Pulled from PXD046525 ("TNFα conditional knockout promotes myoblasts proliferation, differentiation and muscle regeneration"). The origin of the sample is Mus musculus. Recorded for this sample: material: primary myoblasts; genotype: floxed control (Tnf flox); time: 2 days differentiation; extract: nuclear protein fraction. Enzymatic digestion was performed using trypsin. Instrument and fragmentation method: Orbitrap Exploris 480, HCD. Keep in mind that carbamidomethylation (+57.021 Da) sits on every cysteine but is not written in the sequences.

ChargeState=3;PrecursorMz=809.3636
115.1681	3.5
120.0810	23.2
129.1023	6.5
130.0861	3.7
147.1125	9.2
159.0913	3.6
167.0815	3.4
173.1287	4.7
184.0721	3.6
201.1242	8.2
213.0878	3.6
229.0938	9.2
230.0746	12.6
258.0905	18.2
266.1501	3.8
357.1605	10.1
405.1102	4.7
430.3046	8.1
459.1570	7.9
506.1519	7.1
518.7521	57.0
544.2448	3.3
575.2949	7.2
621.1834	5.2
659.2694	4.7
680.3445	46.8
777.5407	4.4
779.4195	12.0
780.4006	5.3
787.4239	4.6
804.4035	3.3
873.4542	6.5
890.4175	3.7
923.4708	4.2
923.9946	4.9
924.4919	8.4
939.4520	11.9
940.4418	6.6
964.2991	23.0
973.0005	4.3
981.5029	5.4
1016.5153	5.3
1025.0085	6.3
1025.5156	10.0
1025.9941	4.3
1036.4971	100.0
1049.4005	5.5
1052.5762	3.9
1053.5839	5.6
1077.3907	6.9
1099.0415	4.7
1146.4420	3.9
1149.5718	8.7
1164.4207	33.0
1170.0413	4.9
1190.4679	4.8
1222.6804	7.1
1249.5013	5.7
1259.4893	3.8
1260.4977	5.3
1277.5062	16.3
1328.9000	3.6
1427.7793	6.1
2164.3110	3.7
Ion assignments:
- y(1), 147.1125
- y(6), 680.3445
- y(7), 779.4195
- y(8), 939.4520
- y(9), 1036.4971
- y(9)^2+, 518.7521
- y(10), 1149.5718
- y(10)^2+, 575.2949
- b(2), 201.1242
- b(5), 544.2448
- b(6), 659.2694
- b(9), 1049.4005
- b(10), 1164.4207
- b(11), 1277.5062
- y(1)-H2O, 129.1023
- y(1)-NH3, 130.0861
- b(11)-H2O, 1259.4893
- a(2), 173.1287
- int PD, 213.0878
- int PC, 258.0905
- int PCV, 357.1605
- int CED, 405.1102
- int PDMD, 459.1570
- imm F, 120.0810
- b(11)-H2O M+1, 1260.4977
Possible sequences:
#1 LSPDMDTCEDILPCVPFSMAK, 99%
Mods: only the fixed ones | Formula: C103H164N24O35S4 | Monoisotopic mass: 2425.0674 Da | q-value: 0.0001 | Organism: Mus musculus | Observed mass: 2425.069 Da | Order taken from the database: L1-S2, P3-M5, T7-E9, P16-A20